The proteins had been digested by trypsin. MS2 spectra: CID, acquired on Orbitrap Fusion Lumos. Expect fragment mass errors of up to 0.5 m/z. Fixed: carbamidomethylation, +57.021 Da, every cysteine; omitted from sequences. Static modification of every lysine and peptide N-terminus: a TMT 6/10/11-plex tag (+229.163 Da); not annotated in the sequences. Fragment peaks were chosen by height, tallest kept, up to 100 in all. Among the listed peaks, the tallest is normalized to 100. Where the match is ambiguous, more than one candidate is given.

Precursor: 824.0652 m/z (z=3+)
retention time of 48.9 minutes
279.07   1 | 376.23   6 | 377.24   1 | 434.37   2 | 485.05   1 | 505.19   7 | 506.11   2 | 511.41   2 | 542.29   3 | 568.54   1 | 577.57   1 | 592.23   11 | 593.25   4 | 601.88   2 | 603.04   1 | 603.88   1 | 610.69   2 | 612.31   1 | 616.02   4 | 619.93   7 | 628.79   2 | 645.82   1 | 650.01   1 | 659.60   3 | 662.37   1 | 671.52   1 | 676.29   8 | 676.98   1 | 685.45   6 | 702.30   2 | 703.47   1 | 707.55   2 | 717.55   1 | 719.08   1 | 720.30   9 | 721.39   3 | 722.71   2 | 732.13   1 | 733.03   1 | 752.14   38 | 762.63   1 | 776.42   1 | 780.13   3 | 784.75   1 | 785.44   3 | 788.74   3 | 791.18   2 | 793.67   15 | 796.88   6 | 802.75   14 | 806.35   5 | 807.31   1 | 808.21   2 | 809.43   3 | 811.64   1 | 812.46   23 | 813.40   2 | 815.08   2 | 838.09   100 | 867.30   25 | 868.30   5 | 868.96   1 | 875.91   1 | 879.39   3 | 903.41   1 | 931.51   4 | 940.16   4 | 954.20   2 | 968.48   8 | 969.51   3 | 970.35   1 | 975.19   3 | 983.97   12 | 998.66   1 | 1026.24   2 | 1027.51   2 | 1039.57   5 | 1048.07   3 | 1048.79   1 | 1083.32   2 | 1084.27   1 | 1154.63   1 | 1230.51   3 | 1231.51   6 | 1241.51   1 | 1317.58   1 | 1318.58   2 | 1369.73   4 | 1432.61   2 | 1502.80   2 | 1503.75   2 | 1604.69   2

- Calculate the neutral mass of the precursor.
  Evaluating 3 × (m/z − 1.00728) gives 2469.174 Da.

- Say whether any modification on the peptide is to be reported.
  Modified: yes (oxidation on M7).

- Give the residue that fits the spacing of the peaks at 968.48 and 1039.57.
  The two peaks differ by 71.09; this matches alanine (A), residue mass 71.04.

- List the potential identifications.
    MAGNEFM[Oxidation]GFSNATFQSEK: 95%
  M[Oxidation]AGNEFMGFSNATFQSEK: 5%
The doubt is over which residue is modified.

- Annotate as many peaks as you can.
  - y1, 376.23
- y1 13C, 377.24
- y2, 505.19
- y2 13C, 506.11
- y3, 592.23
- y3 13C, 593.25
- y10-18^2, 685.45
- y4, 720.30
- y4 13C, 721.39
- b12^2, 752.14
- b13-18^2 or b13-17^2, 793.67
- b13^2, 802.75
- y5, 867.30
- y5 13C, 868.30
- b6, 879.39
- y6, 968.48
- y6 13C, 969.51
- b7, 1026.24
- y7, 1039.57
- b17^2, 1048.07
- b9, 1230.51